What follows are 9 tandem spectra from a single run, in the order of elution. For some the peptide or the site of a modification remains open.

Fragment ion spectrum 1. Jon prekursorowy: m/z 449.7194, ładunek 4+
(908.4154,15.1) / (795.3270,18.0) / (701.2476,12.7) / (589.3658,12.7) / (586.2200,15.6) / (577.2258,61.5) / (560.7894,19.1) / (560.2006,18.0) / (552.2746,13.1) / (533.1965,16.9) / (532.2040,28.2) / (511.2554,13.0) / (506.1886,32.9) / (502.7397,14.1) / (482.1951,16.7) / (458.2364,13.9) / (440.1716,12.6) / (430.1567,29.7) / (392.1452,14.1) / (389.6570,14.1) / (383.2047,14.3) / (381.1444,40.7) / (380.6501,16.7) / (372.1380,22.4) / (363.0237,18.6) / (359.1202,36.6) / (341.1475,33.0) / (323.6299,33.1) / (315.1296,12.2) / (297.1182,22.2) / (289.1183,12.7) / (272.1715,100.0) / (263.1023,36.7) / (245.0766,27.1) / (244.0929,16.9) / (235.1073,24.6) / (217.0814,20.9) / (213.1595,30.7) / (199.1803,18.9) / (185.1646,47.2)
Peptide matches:
1) FDENAVVLLNAQGEPR + an aluminium ion in place of three protons (+23.958 Da) (site open) (0.90)
Observed mass: 1794.848 Da
Marked peaks:
272.1715	y2
482.1951	y4
341.1475	y6++
795.3270	y7
908.4154	y8
511.2554	y9++
560.7894	y10++
263.1023	b2
392.1452	b3
506.1886	b4
577.2258	b5
297.1182	y5-NH3++
389.6570	y7-NH3++
502.7397	y9-NH3++
552.2746	y10-NH3++
560.2006	b5-NH3
235.1073	a2
185.1646	internal VL-CO
213.1595	internal VL
217.0814	internal DE-CO
244.0929	internal EN
245.0766	internal DE
315.1296	internal ENA
359.1202	internal DEN
430.1567	internal DENA

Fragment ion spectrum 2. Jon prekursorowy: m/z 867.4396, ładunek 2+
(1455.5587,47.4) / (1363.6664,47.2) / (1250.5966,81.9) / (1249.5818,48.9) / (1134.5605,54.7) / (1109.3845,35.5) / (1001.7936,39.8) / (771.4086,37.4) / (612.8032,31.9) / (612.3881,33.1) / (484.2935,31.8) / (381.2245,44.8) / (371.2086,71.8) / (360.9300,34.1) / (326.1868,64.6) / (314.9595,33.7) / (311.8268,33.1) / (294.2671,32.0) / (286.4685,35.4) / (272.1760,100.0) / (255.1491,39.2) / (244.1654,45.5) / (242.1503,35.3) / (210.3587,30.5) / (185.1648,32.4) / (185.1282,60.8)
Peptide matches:
1) AIWLDEAYINYHPK with an M+1 precursor (0.99)
Theoretical neutral mass: 1731.8621 Da
Explained intensity: 33%
Observed mass: 1732.865 Da (M+1 peak)
Order not shown by the fragments: A1-I2, E6-Y8, I9-Y11, P13-K14
Marked peaks:
244.1654	y2
381.2245	y3
771.4086	y6
1134.5605	y9
1249.5818	y10
185.1282	b2
371.2086	b3
484.2935	b4

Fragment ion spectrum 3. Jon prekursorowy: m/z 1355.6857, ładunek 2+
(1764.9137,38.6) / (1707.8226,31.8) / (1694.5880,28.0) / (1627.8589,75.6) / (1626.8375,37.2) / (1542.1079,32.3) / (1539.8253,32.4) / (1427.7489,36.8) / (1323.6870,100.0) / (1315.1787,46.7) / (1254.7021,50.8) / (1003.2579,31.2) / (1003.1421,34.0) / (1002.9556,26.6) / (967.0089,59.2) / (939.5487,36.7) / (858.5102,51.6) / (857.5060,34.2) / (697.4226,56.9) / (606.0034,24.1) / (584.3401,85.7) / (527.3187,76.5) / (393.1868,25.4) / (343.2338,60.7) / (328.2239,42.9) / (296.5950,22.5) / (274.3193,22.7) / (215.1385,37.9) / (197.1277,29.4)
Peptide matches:
1) TLIM(+15.99)STDPAHSLGDSLDIELGPSPVK with an M+1 precursor (0.85)
Theoretical neutral mass: 2708.3579 Da
Explained intensity: 42%
Observed mass: 2709.357 Da (M+1 peak)
Order not shown by the fragments: T1-L2, M4-S11, L12-D14, S15-D17, I18-E19, P22-S23, P24-K26
Marked peaks:
343.2338	y3
527.3187	y5
584.3401	y6
697.4226	y7
939.5487	y9
1254.7021	y12
1539.8253	y15
215.1385	b2
328.2239	b3
197.1277	b2-H2O
393.1868	internal PAHS

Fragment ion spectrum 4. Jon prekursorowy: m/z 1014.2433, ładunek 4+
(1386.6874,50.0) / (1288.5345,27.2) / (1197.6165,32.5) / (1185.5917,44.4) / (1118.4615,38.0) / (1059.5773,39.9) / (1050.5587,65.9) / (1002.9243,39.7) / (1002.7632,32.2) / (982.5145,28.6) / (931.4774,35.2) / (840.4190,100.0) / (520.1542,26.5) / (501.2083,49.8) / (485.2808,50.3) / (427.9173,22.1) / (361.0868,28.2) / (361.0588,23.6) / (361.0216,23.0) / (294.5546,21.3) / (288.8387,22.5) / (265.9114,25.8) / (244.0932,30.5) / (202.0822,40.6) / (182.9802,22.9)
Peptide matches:
1) NSNNAPPSFDLILLGLGDDGHTASLM(+15.99)PDDKGALEEKER with an M+1 precursor (0.55)
Observed mass: 4052.944 Da (M+1 peak)
Marked peaks:
931.4774	y8
1059.5773	y9
1386.6874	y12
202.0822	b2
501.2083	b5

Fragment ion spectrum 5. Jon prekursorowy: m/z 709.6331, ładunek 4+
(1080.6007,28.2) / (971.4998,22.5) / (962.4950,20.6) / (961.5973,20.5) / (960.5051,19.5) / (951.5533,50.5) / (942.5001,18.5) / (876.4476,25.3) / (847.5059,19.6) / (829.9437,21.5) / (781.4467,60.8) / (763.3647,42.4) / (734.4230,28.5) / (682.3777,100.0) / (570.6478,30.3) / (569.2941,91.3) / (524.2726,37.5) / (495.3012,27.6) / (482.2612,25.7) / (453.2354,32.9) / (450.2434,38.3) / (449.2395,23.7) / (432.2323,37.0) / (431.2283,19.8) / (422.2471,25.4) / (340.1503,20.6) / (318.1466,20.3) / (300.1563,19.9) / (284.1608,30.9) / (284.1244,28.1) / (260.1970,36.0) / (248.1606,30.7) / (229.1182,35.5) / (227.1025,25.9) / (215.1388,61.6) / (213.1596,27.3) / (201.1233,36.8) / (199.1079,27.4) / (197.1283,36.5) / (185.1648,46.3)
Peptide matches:
1) (-18.01)-EIDLAVHSLKDVPTGTPEGLVISSFTK (0.65)
Observed mass: 2834.503 Da
Marked peaks:
248.1606	y2
482.2612	y4
569.2941	y5
682.3777	y6
781.4467	y7
951.5533	y9
1080.6007	y10
340.1503	b3
453.2354	b4
524.2726	b5
829.9437	b16++
971.4998	b19++
942.5001	b9-H2O
962.4950	b19-H2O++
197.1283	a2
185.1648	internal LV-CO
199.1079	internal PT
201.1233	internal SL
213.1596	internal LV
227.1025	internal PE
229.1182	internal ID
284.1244	internal PEG
300.1563	internal DLA

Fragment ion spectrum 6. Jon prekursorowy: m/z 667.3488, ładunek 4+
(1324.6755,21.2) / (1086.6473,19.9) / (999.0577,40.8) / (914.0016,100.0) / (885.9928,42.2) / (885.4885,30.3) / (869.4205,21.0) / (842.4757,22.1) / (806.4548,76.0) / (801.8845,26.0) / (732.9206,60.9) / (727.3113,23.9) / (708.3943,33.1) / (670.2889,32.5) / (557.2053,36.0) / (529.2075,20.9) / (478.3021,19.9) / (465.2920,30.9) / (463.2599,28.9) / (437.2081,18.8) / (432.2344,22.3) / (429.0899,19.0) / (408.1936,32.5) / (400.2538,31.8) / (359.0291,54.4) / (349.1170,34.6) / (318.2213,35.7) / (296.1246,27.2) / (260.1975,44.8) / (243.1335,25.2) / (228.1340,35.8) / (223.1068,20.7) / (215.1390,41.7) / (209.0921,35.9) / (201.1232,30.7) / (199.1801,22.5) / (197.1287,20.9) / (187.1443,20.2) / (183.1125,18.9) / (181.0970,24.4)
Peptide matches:
1) (-18.01)-EPSM(+15.99)NLGLGSAFGRPPHLVTEAFLK (0.70)
Observed mass: 2665.366 Da
Marked peaks:
260.1975	y2
478.3021	y4
708.3943	y6
732.9206	y13++
806.4548	y14++
885.4885	y16++
914.0016	y17++
999.0577	y19++
209.0921	b2
296.1246	b3
557.2053	b5
670.2889	b6
727.3113	b7
181.0970	a2
529.2075	a5
183.1125	internal VT-H2O
201.1232	internal VT
228.1340	internal NL
349.1170	internal SM(+15.99)N
432.2344	internal AFGR
885.9928	y16++ isotope

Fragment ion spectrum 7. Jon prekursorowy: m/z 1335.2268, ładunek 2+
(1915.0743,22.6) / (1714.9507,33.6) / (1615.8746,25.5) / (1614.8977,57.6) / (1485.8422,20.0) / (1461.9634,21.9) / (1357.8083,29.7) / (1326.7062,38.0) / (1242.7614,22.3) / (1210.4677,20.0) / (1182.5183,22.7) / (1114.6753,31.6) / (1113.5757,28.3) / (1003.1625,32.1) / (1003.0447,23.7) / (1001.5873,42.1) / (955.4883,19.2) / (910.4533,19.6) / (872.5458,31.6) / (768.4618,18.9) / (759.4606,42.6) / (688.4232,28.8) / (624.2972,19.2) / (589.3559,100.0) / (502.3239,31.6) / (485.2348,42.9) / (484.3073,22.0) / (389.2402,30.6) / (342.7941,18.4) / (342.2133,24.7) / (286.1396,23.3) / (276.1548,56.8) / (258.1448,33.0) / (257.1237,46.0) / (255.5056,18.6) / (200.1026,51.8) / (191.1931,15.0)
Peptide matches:
1) AQGLDVGNSLVEENKLELAVSLLEK with an M+1 precursor (0.85)
2) AQGLDVGNSLVEEN(+0.98)KLELAVSLLEK (0.10)
Theoretical neutral mass: 2667.4331 Da
Explained intensity: 65%
Observed mass: 2668.439 Da (M+1 peak)
Order not shown by the fragments: A1-Q2, L4-D5, V6-L10, E13-N14, E24-K25
Marked peaks (top candidate):
276.1548	y2
389.2402	y3
502.3239	y4
589.3559	y5
688.4232	y6
759.4606	y7
872.5458	y8
1001.5873	y9
1114.6753	y10
1242.7614	y11
1485.8422	y13
1614.8977	y14
200.1026	b2
257.1237	b3
485.2348	b5
955.4883	b10
258.1448	y2-H2O
484.3073	y4-H2O
624.2972	b7-NH3
286.1396	internal GLD

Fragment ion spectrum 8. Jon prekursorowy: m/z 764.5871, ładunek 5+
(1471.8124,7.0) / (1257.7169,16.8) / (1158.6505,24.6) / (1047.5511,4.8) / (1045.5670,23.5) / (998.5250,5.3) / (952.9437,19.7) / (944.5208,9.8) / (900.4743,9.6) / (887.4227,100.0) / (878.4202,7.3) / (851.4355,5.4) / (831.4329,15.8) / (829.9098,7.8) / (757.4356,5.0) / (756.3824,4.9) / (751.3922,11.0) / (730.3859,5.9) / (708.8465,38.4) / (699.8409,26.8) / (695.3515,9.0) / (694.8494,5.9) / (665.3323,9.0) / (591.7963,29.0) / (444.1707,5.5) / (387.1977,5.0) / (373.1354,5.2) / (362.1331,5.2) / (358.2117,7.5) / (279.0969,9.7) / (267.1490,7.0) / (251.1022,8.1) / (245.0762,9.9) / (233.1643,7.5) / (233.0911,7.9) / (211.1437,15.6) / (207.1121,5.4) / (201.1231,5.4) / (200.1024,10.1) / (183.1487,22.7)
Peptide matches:
1) RTELRPQEGDFSIEDMIAQEDVVITITHEGFIK with an M+2 precursor (0.85)
Theoretical neutral mass: 3815.9040 Da
Explained intensity: 74%
Observed mass: 3817.899 Da (M+2 peak)
Order not shown by the fragments: R1-E3, L4-D10, I13-E14, A18-E20, D21-V22, H28-K33
Marked peaks:
730.3859	y6
831.4329	y7
944.5208	y8
1045.5670	y9
1158.6505	y10
1257.7169	y11
1471.8124	y13
900.4743	y16++
387.1977	b3
591.7963	b10++
665.3323	b11++
708.8465	b12++
829.9098	b14++
887.4227	b15++
952.9437	b16++
699.8409	b12-H2O++
756.3824	b13-H2O++
878.4202	b15-H2O++
200.1024	internal AQ
201.1231	internal SI
245.0762	internal ED
373.1354	internal QED
444.1707	internal AQED

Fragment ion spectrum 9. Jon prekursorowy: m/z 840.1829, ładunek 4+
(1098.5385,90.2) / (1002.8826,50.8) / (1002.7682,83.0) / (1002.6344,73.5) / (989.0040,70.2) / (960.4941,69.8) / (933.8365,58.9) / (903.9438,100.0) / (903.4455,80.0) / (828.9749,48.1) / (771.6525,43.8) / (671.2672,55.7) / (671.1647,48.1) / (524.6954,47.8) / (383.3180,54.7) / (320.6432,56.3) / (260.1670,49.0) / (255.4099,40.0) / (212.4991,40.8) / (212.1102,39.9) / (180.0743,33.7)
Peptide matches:
1) KVVEFAHQHDVTVEGELGVLAGIEDEVHATK with an M+1 precursor (0.25)
Observed mass: 3356.702 Da (M+1 peak)
Marked peaks:
1098.5385	y10
903.4455	b16++
903.9438	b16++ isotope

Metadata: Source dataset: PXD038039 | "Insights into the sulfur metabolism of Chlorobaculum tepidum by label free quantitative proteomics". The sample under study is from Chlorobaculum tepidum TLS. Sample conditions: material: whole cell lysate; time: 20 hours post incubation. The protease used was trypsin. Precursor fragmentation: HCD.